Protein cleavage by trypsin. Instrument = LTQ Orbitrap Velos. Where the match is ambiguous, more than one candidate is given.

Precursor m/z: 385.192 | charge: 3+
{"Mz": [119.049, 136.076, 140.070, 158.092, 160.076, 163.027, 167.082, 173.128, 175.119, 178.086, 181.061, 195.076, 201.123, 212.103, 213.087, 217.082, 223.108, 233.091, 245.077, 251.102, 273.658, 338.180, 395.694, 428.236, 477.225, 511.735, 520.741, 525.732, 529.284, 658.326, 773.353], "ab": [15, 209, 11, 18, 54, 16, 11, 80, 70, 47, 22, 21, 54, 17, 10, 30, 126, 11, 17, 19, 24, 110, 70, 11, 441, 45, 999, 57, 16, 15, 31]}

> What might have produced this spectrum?
LSYDETNRR
Conf.: high, 99%

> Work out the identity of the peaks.
y1 175.119 | y4 2+ 273.658 | y5 2+ 338.180 | y6 2+ 395.694 | y7 2+ 477.225 | y8 2+ 520.741 | b2 201.123 | y1-NH3 158.092 | y3-NH3 428.236 | y4-NH3 529.284 | y5-NH3 658.326 | y6-NH3 773.353 | y8-H2O 2+ 511.735 | a2 173.128 | internal-DE-CO 217.082 | internal-SY-CO 223.108 | internal-SY-H2O 233.091 | internal-DE 245.077 | internal-SY 251.102 | imm(Y) 136.076

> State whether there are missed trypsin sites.
1 missed, following R8.

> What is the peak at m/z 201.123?
m/z 201.123 is labelled b2, which refers to the first 2 residues (LS), charge 1+.

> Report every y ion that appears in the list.
y1, y4, y5, y6, y7 and y8.